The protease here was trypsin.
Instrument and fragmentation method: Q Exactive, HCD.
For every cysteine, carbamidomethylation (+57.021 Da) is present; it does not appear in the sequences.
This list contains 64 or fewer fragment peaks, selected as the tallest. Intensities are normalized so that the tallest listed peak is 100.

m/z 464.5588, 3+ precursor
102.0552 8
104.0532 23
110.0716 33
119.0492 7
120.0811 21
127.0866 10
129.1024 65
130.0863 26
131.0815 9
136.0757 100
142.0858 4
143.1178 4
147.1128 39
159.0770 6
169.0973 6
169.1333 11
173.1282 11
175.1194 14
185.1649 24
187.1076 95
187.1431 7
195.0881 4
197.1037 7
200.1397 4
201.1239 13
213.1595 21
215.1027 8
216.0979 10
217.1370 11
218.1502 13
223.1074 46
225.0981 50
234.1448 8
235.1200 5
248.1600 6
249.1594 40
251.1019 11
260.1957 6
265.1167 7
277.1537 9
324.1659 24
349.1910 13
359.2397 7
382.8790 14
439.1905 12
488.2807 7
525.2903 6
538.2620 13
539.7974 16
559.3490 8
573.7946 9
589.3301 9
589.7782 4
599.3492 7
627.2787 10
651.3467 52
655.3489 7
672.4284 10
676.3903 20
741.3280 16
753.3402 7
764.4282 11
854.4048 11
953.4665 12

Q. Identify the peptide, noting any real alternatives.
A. DVSHVINYDMAK
P(correct): 99%

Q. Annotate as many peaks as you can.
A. y1+ +K = 147.1128 | y2+ +A = 218.1502 | y3+ +M = 349.1910 | y5+ +YD = 627.2787 | y6+ +N = 741.3280 | y7+ +I = 854.4048 | y8+ +V = 953.4665 | b2+ +DV = 215.1027 | b4+ +SH = 439.1905 | b5+ +V = 538.2620 | b6+ +I = 651.3467 | y1-H2O+ = 129.1024 | y1-NH3+ = 130.0863 | y2-H2O+ = 200.1397 | y2-NH3+ = 201.1239 | a2+ = 187.1076 | int VI-CO = 185.1649 | int SH-CO = 197.1037 | int VI = 213.1595 | int SH = 225.0981 | int VSH = 324.1659 | imm(M) = 104.0532 | imm(H) = 110.0716 | imm(Y) = 136.0757